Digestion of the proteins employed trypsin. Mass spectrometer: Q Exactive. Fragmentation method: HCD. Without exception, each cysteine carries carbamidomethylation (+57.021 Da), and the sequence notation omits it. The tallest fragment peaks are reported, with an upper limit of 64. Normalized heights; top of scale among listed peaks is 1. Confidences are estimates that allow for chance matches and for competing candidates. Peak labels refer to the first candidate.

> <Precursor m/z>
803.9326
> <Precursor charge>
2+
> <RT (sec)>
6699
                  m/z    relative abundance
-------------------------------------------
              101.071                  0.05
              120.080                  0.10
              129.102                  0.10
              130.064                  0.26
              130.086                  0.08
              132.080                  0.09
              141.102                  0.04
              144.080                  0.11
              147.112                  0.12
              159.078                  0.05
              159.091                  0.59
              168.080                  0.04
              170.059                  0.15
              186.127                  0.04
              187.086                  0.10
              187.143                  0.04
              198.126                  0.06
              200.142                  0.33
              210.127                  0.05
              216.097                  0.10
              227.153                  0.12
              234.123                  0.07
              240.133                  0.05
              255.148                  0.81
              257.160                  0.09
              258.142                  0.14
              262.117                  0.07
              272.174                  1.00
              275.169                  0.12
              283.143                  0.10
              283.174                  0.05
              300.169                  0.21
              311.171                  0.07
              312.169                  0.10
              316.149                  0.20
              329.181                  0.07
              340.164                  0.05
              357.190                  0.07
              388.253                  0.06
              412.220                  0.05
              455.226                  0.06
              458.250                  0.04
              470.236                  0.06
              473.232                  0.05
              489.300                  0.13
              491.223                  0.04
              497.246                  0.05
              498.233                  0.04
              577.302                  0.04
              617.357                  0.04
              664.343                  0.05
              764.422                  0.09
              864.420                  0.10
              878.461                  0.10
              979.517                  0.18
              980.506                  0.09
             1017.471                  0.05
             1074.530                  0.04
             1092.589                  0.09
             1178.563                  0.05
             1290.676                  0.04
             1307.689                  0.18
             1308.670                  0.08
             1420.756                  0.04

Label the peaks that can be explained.
y1 (147.11), y2 (275.17), y3 (388.25), y4 (489.30), y5 (617.36), y6 (764.42), y7 (878.46), y8 (979.52), y9 (1092.59), y12 (1307.69), b2 (300.17), b3 (357.19), y1-H2O (129.10), y1-NH3 (130.09), y2-H2O (257.16), y2-NH3 (258.14), b5-H2O (497.25), a2 (272.17), int. TN (216.10), int. NF-CO (234.12), int. NF (262.12), int. LTN-H2O (311.17), int. LTN (329.18), int. TNFQ (491.22), imm. Q (101.07), imm. F (120.08), imm. W (159.09)

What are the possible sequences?
WLGGTLTNFQTIQK
ID confidence: confident

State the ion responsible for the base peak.
That peak, m/z 272.174, is a2: the first 2 residues (WL), charge 1+, minus CO.

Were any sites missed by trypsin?
No.

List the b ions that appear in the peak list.
b2 and b3.